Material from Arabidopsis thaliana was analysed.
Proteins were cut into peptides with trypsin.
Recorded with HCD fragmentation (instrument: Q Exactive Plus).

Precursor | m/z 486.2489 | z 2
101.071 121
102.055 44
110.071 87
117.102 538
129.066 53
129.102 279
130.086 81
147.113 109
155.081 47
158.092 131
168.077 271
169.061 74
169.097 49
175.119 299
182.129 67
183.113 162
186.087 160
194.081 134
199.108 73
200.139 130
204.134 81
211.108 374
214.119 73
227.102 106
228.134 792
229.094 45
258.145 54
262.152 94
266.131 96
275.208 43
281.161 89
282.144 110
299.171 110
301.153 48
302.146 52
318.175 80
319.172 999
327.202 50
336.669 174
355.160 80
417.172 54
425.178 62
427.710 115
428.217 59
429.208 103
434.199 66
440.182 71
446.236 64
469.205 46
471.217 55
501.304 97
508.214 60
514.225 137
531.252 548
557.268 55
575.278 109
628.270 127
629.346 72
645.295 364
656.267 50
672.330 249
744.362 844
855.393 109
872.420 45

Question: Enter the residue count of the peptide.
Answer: Number of residues: 9.

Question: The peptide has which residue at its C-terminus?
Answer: Arginine (R).

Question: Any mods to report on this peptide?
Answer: None.

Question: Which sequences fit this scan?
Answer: {"VQVNPDGSR": 0.99}

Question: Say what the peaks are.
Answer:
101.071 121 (imm. Q)
102.055 44 (unassigned)
110.071 87 (unassigned)
117.102 538 (unassigned)
129.066 53 (unassigned)
129.102 279 (unassigned)
130.086 81 (unassigned)
147.113 109 (unassigned)
155.081 47 (unassigned)
158.092 131 (y1-NH3)
168.077 271 (unassigned)
169.061 74 (unassigned)
169.097 49 (unassigned)
175.119 299 (y1)
182.129 67 (unassigned)
183.113 162 (unassigned)
186.087 160 (unassigned)
194.081 134 (unassigned)
199.108 73 (unassigned)
200.139 130 (a2)
204.134 81 (unassigned)
211.108 374 (b2-NH3)
214.119 73 (internal VN)
227.102 106 (unassigned)
228.134 792 (b2)
229.094 45 (unassigned)
258.145 54 (unassigned)
262.152 94 (y2)
266.131 96 (y5^2)
275.208 43 (unassigned)
281.161 89 (unassigned)
282.144 110 (unassigned)
299.171 110 (unassigned)
301.153 48 (unassigned)
302.146 52 (y3-NH3)
318.175 80 (unassigned)
319.172 999 (y3)
327.202 50 (b3)
336.669 174 (unassigned)
355.160 80 (unassigned)
417.172 54 (y4-NH3)
425.178 62 (unassigned)
427.710 115 (y8-H2O^2)
428.217 59 (unassigned)
429.208 103 (unassigned)
434.199 66 (y4)
440.182 71 (unassigned)
446.236 64 (unassigned)
469.205 46 (unassigned)
471.217 55 (unassigned)
501.304 97 (unassigned)
508.214 60 (unassigned)
514.225 137 (y5-NH3)
531.252 548 (y5)
557.268 55 (unassigned)
575.278 109 (unassigned)
628.270 127 (y6-NH3)
629.346 72 (unassigned)
645.295 364 (y6)
656.267 50 (unassigned)
672.330 249 (unassigned)
744.362 844 (y7)
855.393 109 (y8-NH3)
872.420 45 (y8)
Likely co-fragmented peptide: QGLPEQNGK (2+), giving 147.113 y1 | 186.087 b2 | 204.134 y2 | 299.171 b3 | 318.175 y3 | 446.236 y4 | 575.278 y5 | 672.330 y6